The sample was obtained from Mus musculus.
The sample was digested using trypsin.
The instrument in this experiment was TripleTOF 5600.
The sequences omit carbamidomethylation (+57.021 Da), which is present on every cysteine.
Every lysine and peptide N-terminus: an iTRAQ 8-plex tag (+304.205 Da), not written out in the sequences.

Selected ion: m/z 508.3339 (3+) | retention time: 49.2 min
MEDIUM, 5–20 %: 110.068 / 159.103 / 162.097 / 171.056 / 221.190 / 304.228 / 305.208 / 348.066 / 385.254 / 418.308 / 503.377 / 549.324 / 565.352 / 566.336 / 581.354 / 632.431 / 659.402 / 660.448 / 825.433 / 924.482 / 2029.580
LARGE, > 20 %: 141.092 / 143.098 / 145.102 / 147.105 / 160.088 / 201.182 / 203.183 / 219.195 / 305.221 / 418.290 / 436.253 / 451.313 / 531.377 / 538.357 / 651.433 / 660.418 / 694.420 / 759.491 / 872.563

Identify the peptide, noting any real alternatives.
LLEVLISK
Assignment confidence: very high, 99%

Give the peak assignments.
y1 = 451.31, y2 = 538.36, y3 = 651.43, b1 = 418.29, b2 = 531.38, b3 = 660.42, b4 = 759.49, b5 = 872.56, a2 = 503.38, a3 = 632.43, whole tag = 305.21

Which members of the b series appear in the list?
b1, b2, b3, b4 and b5.

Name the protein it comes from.
Protein FAM13A (Fam13a, Q8BGI4), residues 678 to 685; the same sequence is also encoded elsewhere (other genes: 2).